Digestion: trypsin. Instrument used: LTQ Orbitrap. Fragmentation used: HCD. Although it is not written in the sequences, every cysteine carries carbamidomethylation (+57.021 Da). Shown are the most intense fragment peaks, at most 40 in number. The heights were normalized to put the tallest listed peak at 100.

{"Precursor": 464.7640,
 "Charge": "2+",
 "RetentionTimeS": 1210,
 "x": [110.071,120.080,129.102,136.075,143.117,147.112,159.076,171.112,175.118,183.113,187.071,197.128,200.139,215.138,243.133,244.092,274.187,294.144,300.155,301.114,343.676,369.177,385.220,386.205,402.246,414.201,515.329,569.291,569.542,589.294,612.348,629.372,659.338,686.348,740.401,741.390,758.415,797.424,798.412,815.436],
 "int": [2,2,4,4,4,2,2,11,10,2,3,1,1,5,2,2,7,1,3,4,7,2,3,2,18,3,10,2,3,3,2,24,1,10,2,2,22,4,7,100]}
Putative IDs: {"IGENIQVR": "high"}
PTMs: none; Theoretical neutral mass: 927.5138 Da; Precursor error: -0.4 ppm; Cleavages seen: 7 of 7; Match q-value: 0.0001; Measured neutral mass: 927.513 Da
Peaks accounted for:
m/z 175.118: y1
m/z 274.187: y2
m/z 402.246: y3
m/z 515.329: y4
m/z 629.372: y5
m/z 758.415: y6
m/z 815.436: y7
m/z 171.112: b2
m/z 300.155: b3
m/z 414.201: b4
m/z 385.220: y3-NH3
m/z 612.348: y5-NH3
m/z 740.401: y6-H2O
m/z 741.390: y6-NH3
m/z 797.424: y7-H2O
m/z 798.412: y7-NH3
m/z 143.117: a2
m/z 386.205: a4
m/z 159.076: int(GE-CO)
m/z 187.071: int(GE)
m/z 244.092: int(EN)
m/z 301.114: int(GEN)